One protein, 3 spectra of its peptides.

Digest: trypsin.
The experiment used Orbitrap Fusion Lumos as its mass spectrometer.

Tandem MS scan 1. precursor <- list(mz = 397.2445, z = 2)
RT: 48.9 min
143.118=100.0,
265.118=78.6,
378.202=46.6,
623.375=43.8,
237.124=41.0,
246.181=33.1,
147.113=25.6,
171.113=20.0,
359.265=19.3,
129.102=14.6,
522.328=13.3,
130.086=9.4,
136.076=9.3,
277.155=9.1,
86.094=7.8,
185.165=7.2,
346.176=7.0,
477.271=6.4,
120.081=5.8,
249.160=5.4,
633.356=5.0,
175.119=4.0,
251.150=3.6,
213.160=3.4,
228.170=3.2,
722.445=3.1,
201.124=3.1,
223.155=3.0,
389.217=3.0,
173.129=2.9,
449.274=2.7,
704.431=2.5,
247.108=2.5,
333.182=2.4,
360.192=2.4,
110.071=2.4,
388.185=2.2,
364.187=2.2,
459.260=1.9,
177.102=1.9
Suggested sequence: AVTYLVK
Conf.: very high, 99%
Peaks accounted for:
143.118=100.0 "a2",
265.118=78.6 "TY internal",
378.202=46.6 "TYL internal",
623.375=43.8 "y5",
237.124=41.0 "TY-CO internal",
246.181=33.1 "y2",
147.113=25.6 "y1",
171.113=20.0 "b2",
359.265=19.3 "y3",
129.102=14.6 "y1-H2O",
522.328=13.3 "y4",
130.086=9.4 "y1-NH3",
136.076=9.3 "imm(Y)",
277.155=9.1 "YL internal",
86.094=7.8 "imm(L/I)",
185.165=7.2 "LV-CO internal",
346.176=7.0 "VTY-H2O internal",
477.271=6.4 "VTYL internal",
120.081=5.8 "unassigned",
249.160=5.4 "YL-CO internal",
633.356=5.0 "unassigned",
175.119=4.0 "unassigned",
251.150=3.6 "unassigned",
213.160=3.4 "LV internal",
228.170=3.2 "y2-H2O",
722.445=3.1 "y6",
201.124=3.1 "VT internal",
223.155=3.0 "unassigned",
389.217=3.0 "unassigned",
173.129=2.9 "VT-CO internal",
449.274=2.7 "unassigned",
704.431=2.5 "y6-H2O",
247.108=2.5 "TY-H2O internal",
333.182=2.4 "unassigned",
360.192=2.4 "TYL-H2O internal",
110.071=2.4 "unassigned",
388.185=2.2 "unassigned",
364.187=2.2 "VTY internal",
459.260=1.9 "unassigned",
177.102=1.9 "unassigned"

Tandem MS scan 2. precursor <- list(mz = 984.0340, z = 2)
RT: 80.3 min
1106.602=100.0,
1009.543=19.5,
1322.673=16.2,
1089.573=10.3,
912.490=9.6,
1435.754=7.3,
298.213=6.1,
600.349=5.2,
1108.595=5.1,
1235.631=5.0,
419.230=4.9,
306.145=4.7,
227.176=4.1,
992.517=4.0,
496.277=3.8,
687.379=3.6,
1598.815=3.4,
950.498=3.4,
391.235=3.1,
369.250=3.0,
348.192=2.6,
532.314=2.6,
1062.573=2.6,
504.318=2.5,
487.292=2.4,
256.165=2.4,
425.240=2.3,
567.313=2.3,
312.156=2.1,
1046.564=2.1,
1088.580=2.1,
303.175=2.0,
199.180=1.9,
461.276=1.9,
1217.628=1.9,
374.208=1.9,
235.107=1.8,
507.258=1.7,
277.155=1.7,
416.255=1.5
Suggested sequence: LLAAYLSEPPPQSPTVAGR
Conf.: very high, 99%
Peaks accounted for:
1106.602=100.0 "y11",
1009.543=19.5 "y10",
1322.673=16.2 "y13",
1089.573=10.3 "y11-NH3",
912.490=9.6 "y9",
1435.754=7.3 "y14",
298.213=6.1 "b3",
600.349=5.2 "y6",
1108.595=5.1 "unassigned",
1235.631=5.0 "y12",
419.230=4.9 "LAAY internal",
306.145=4.7 "AAY internal",
227.176=4.1 "b2",
992.517=4.0 "y10-NH3",
496.277=3.8 "unassigned",
687.379=3.6 "y7",
1598.815=3.4 "y15",
950.498=3.4 "unassigned",
391.235=3.1 "unassigned",
369.250=3.0 "b4",
348.192=2.6 "AYL internal",
532.314=2.6 "b5",
1062.573=2.6 "unassigned",
504.318=2.5 "a5",
487.292=2.4 "unassigned",
256.165=2.4 "LAA internal",
425.240=2.3 "unassigned",
567.313=2.3 "unassigned",
312.156=2.1 "unassigned",
1046.564=2.1 "unassigned",
1088.580=2.1 "y11-H2O",
303.175=2.0 "y3",
199.180=1.9 "a2",
461.276=1.9 "unassigned",
1217.628=1.9 "y12-H2O",
374.208=1.9 "unassigned",
235.107=1.8 "AY internal",
507.258=1.7 "PPPQS internal",
277.155=1.7 "YL internal",
416.255=1.5 "unassigned"

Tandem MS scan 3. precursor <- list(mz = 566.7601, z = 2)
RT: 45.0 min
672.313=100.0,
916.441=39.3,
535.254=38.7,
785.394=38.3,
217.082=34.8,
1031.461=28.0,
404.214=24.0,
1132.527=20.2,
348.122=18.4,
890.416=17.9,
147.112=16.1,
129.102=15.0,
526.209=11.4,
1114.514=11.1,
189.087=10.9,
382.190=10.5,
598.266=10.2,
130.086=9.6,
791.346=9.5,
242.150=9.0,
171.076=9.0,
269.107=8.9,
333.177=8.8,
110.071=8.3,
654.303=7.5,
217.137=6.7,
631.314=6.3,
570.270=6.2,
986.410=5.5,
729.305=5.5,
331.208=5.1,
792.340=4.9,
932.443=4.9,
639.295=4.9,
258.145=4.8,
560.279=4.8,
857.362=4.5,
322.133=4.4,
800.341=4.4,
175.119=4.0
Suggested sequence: TDMIHMAGEK
Conf.: very high, 99%
Peaks accounted for:
672.313=100.0 "y6",
916.441=39.3 "y8",
535.254=38.7 "y5",
785.394=38.3 "y7",
217.082=34.8 "b2",
1031.461=28.0 "y9",
404.214=24.0 "y4",
1132.527=20.2 "unassigned",
348.122=18.4 "b3",
890.416=17.9 "unassigned",
147.112=16.1 "y1",
129.102=15.0 "y1-H2O",
526.209=11.4 "unassigned",
1114.514=11.1 "unassigned",
189.087=10.9 "a2",
382.190=10.5 "MIH internal",
598.266=10.2 "b5",
130.086=9.6 "y1-NH3",
791.346=9.5 "unassigned",
242.150=9.0 "unassigned",
171.076=9.0 "unassigned",
269.107=8.9 "HM internal",
333.177=8.8 "y3",
110.071=8.3 "imm(H)",
654.303=7.5 "y6-H2O",
217.137=6.7 "unassigned",
631.314=6.3 "unassigned",
570.270=6.2 "a5",
986.410=5.5 "b9",
729.305=5.5 "b6",
331.208=5.1 "unassigned",
792.340=4.9 "unassigned",
932.443=4.9 "unassigned",
639.295=4.9 "unassigned",
258.145=4.8 "y2-H2O",
560.279=4.8 "unassigned",
857.362=4.5 "b8",
322.133=4.4 "unassigned",
800.341=4.4 "b7",
175.119=4.0 "unassigned"
Looks chimeric with: IQVC[Carbamidomethyl]AGGDVGR, charge 2, m/z 566.28; its peaks: y1 at 175.119; b2 at 242.150; y3 at 331.208; y6 at 560.279; y7 at 631.314; y8 at 791.346; y9 at 890.416

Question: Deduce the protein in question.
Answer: 15-hydroxyprostaglandin dehydrogenase (g.22184, A0A1B6EI92, Cuerna arida).

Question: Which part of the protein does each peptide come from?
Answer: TDMIHMAGEK (172-181), LLAAYLSEPPPQSPTVAGR (190-208), AVTYLVK (209-215).

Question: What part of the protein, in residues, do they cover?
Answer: Out of 248 residues, 36; that is 15%.